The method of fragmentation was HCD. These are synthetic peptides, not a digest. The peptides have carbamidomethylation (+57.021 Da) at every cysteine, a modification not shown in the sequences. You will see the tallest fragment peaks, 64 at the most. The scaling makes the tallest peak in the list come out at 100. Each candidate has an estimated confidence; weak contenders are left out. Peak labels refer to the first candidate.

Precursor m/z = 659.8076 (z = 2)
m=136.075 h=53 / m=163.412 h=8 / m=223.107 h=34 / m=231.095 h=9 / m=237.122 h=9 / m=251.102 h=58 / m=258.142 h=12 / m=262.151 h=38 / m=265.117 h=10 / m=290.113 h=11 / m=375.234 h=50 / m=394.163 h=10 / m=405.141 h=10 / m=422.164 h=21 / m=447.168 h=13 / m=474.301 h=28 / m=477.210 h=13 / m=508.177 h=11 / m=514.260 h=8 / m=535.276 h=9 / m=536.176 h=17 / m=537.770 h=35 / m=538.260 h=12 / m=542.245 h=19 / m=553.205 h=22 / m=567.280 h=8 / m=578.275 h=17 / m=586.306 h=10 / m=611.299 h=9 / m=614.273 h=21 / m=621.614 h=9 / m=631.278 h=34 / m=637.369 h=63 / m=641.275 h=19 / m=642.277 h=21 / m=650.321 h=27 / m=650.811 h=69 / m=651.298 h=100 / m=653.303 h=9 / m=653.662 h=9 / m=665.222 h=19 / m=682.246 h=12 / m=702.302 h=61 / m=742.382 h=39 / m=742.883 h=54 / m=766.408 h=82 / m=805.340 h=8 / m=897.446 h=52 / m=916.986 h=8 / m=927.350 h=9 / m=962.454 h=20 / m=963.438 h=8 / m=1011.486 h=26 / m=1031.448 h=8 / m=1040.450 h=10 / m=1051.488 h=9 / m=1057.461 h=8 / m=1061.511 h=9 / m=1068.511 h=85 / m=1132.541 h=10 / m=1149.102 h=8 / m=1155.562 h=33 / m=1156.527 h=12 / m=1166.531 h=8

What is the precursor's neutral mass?
1317.601 Da, from (m/z − 1.00728) × 2.

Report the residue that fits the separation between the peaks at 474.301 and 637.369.
It works out to 163.068, which fits tyrosine (Y) (residue mass 163.063).

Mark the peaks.
| m/z | ion |
|---|---|
| 262.15 | y2 |
| 375.23 | y3 |
| 474.30 | y4 |
| 637.37 | y5 |
| 766.41 | y6 |
| 897.45 | y7 |
| 1011.49 | y8 |
| 1068.51 | y9 |
| 578.28 | y10 2+ |
| 251.10 | b2 |
| 422.16 | b4 |
| 553.21 | b5 |
| 682.25 | b6 |
| 1057.46 | b9 |
| 1051.49 | y9-NH3 |
| 290.11 | b3-H2O |
| 405.14 | b4-NH3 |
| 536.18 | b5-NH3 |
| 665.22 | b6-NH3 |
| 927.35 | b8-NH3 |
| 223.11 | a2 |
| 651.30 | precursor-NH3 2+ |
| 136.08 | Y immonium |

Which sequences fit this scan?
YSGNMEYVISR (99%)

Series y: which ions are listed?
y2, y3, y4, y5, y6, y7, y8, y9 and y10.